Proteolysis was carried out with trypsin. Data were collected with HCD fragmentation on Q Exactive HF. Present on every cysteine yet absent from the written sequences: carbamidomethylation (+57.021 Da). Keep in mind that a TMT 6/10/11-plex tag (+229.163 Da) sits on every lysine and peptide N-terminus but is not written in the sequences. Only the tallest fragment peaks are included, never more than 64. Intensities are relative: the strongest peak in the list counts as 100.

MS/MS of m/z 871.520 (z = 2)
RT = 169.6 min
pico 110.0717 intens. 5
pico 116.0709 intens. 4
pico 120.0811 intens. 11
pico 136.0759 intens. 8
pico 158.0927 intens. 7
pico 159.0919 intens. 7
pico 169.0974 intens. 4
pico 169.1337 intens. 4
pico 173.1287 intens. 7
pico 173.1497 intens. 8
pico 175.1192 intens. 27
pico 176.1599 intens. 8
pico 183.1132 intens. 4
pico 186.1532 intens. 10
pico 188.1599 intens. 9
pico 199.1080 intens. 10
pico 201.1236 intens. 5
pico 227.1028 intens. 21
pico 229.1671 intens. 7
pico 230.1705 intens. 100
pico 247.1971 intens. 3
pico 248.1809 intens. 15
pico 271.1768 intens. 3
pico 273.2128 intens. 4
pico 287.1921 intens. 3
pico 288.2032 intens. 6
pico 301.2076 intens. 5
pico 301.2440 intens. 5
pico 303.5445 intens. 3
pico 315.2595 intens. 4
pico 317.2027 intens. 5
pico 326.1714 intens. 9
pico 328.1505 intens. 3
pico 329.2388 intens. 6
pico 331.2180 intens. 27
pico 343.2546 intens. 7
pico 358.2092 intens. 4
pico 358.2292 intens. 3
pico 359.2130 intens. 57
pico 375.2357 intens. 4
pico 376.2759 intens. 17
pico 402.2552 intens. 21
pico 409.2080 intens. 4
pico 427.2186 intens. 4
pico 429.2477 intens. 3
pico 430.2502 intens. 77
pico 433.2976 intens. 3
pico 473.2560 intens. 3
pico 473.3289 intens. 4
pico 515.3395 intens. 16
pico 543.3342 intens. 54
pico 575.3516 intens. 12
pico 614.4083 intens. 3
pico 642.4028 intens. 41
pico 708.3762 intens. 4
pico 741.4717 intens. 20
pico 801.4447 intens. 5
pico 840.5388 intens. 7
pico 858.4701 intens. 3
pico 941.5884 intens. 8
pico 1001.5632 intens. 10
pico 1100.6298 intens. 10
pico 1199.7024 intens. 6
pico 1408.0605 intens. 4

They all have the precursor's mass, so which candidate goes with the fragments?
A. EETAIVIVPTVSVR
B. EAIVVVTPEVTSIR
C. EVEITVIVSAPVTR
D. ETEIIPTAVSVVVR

Select B (EAIVVVTPEVTSIR). Ion matches (b and y): 2 for A, 15 for B, 7 for C and 2 for D.

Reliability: 0.99
Fragment assignments:
230.1705: cleaved tag
430.2502: b2
359.2130: b1
543.3342: b3
642.4028: b4
175.1192: y1
331.2180: a1
402.2552: a2
227.1028: int PE
741.4717: b5
515.3395: a3
575.3516: y5
199.1080: int TP
1100.6298: y10
1001.5632: y9
326.1714: int PEV
941.5884: b7
173.1287: int VT-CO
840.5388: b6
158.0927: y1-NH3
288.2032: y2
1199.7024: y11
801.4447: y7
201.1236: int VT
183.1132: int VT-H2O
358.2092: y3-NH3
427.2186: int VTPE
375.2357: y3
614.4083: a4
328.1505: int TPE
271.1768: y2-NH3